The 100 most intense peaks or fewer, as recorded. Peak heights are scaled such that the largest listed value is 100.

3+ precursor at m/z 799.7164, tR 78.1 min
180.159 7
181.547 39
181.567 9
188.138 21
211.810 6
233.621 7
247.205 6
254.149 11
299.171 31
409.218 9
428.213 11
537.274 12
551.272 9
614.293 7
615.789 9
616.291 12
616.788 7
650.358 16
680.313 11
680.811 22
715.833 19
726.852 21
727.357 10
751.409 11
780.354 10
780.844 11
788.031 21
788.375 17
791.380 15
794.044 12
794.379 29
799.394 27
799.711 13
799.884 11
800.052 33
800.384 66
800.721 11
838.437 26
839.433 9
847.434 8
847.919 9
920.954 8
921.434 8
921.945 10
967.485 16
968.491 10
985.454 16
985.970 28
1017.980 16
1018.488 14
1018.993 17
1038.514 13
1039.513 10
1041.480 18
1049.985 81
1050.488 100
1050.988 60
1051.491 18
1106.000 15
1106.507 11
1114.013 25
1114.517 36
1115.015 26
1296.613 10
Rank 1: [Carbamidomethyl]-LQEEM[Oxidation]LQREEAESTLQSFR
ID confidence: fairly confident, 85%
Not ruled out: something unlisted (doubtful, 15%)
Precursor mass error: -0.2 ppm
Intensity explained: 72%
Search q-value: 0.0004
Protein's organism: Mus musculus
Peak annotations: 299.17 [b2], 409.22 [y3], 428.21 [b3], 537.27 [y4], 551.27 [b8²⁺], 615.79 [b9²⁺], 616.29 [b9²⁺ M+1], 616.79 [b9²⁺ M+2], 650.36 [y5], 680.31 [b10²⁺], 715.83 [b11²⁺], 726.85 [y12²⁺], 727.36 [y12²⁺ M+1], 751.41 [y6], 780.35 [b12²⁺], 794.04 [p-NH3³⁺], 794.38 [p-NH3³⁺ M+1], 799.71 [p³⁺], 800.05 [p³⁺ M+1], 800.38 [p³⁺ M+2], 800.72 [p³⁺ M+3], 838.44 [y7], 839.43 [y7 M+1], 847.43 [y14²⁺], 920.95 [y15²⁺], 967.49 [y8], 968.49 [y8 M+1], 985.45 [y16²⁺], 985.97 [b16-H2O²⁺], 1038.51 [y9], 1039.51 [y9 M+1], 1041.48 [y17-NH3²⁺], 1049.99 [y17²⁺], 1050.49 [y17²⁺ M+1], 1050.99 [y17²⁺ M+2], 1051.49 [y17²⁺ M+3], 1114.01 [y18²⁺], 1114.52 [y18²⁺ M+1], 1115.02 [y18²⁺ M+2], 1296.61 [y11]

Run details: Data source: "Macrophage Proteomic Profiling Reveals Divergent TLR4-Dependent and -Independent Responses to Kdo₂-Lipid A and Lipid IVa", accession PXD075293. In terms of species, the sample is from Mus musculus. Sample conditions: strain: immortalized bone-marrow-derived macrophages (iBMDM); material: cells; genotype: AOAH knockout; treatment: Pam3CSK4 priming then transfected Kdo2-lipid A (double stimulation); time: 6 h priming then 24 h transfection. Protein cleavage by trypsin. Spectra were acquired by HCD fragmentation; the instrument was LTQ Orbitrap Elite.